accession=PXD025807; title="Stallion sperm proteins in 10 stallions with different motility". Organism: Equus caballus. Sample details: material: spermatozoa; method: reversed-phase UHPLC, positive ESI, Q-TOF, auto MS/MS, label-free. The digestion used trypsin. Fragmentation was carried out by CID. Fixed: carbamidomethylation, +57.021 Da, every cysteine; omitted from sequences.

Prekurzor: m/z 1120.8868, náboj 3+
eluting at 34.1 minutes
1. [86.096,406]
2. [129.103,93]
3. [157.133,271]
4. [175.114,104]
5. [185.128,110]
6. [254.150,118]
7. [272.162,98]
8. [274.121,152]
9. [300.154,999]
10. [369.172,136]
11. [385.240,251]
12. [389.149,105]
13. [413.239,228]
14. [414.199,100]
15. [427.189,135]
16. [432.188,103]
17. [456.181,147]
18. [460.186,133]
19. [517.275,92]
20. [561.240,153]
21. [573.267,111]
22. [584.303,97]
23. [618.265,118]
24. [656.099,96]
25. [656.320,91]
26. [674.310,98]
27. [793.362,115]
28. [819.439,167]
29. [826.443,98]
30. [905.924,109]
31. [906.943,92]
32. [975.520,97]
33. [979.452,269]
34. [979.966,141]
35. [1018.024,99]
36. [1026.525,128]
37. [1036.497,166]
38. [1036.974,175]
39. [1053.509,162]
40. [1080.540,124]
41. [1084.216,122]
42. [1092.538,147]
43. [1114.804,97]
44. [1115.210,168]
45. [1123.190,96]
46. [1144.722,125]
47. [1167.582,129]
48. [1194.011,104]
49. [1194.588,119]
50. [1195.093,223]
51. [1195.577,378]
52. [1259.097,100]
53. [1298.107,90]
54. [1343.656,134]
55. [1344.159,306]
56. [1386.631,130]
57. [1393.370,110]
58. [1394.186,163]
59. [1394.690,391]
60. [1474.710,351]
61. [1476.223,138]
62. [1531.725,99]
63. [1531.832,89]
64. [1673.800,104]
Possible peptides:
1) LADLCTGLQ[Deamidated]GFLIFHSFGGGTGSGFASLLMER	60%
2) LADLCTGLQGFLIFHSFGGGTGSGFASLLMER isolated at M+1	30%
A deamidated peptide is hard to tell from a heavier isotope of the unmodified one.
Source protein: Tubulin alpha chain (LOC100072403, A0A3Q2HH45)
Protein positions: 210-241
Species: Equus caballus
Observed mass: 3359.639 Da
Peak assignments for the first candidate:
imm L/I 86.10
a(2) 157.13
b(2) 185.13
a(3) 272.16
int. LC 274.12
b(3) 300.15
a(4) 385.24
int. DLC 389.15
b(4) 413.24
int. LCTG 432.19
int. ADLC 460.19
b(5) 573.27
y(11)^2 584.30
b(6)-18 656.32
b(6) 674.31
y(7) 819.44
y(18)^2 905.92
y(19)^2 979.45
y(21)^2 1092.54
precursor-17^3 1115.21
y(11) 1167.58
y(23)^2 1194.59
y(23)^2 M+1 1195.09
y(24)^2 1259.10
b(26)-18^2 1298.11
y(26)^2 1344.16
y(27)^2 1394.69
y(28)^2 1474.71
y(17) 1673.80